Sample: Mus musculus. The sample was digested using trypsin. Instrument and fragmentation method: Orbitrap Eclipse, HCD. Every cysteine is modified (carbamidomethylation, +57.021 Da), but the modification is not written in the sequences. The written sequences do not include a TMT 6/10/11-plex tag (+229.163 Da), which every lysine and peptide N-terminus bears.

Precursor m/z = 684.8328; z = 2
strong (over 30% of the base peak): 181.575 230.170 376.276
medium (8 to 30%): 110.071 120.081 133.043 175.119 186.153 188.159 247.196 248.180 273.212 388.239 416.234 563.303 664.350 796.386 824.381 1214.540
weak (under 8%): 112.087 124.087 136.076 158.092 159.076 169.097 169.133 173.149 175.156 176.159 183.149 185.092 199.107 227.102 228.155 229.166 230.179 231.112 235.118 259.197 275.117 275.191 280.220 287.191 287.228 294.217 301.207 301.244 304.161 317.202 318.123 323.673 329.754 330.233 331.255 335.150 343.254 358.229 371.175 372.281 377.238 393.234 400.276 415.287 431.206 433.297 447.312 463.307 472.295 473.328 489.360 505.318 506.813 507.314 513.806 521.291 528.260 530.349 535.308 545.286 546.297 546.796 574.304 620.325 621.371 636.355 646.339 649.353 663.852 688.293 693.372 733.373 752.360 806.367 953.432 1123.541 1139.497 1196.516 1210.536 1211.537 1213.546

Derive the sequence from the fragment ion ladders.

The 2+ precursor ion, m/z 684.8328, has neutral mass 1367.651 Da.

y series, read from the C-terminus, starting from water plus a proton (19.018):
y1 175.119: +156.101 = R
y2 335.150: +160.031 = C(+57.02)
y4 545.286: +210.136 = a gap that fits L/I + P (order open)
y6 806.367: +261.081 = a gap that fits C(+57.02) + T, or M(+15.99) + N (order open)
y7 953.432: +147.065 = F
Step from the final y ion to the whole peptide (MH+): 415.23 = a gap that fits W, or A + D, or E + G, after taking off the terminal +229.16 (order open)

Here is the b series, read from the N-terminus and starting from a proton (1.007):
b1 287.191: +286.184 = G with the terminal +229.16
b2 416.234: +129.043 = E
b3 563.303: +147.069 = F
b4 664.350: +101.047 = T
b5 824.381: +160.031 = C(+57.02)

Partial sequence: GEFTC[210.136]CR.

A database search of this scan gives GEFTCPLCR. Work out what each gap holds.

210.136 Da is PL, whose residues add up to 210.137.
Peptide mass: 1367.653 Da (calculated).

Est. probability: 0.99
Annotated peaks: 230.170 is tag ion | 175.119 is y1 | 120.081 is F immonium | 824.381 is b5 | 416.234 is b2 | 796.386 is a5 | 664.350 is b4 | 563.303 is b3 | 133.043 is C(cam) immonium | 388.239 is a2 | 371.175 is CPL internal | 545.286 is y4 | 646.339 is b4-H2O | 287.191 is b1 | 953.432 is y7 | 158.092 is y1-NH3 | 318.123 is y2-NH3 | 528.260 is y4-NH3 | 112.087 is R-NH3 immonium | 335.150 is y2 | 806.367 is y6 | 259.197 is a1 | 688.293 is y5-NH3 | 431.206 is y3-NH3 | 636.355 is a4 | 535.308 is a3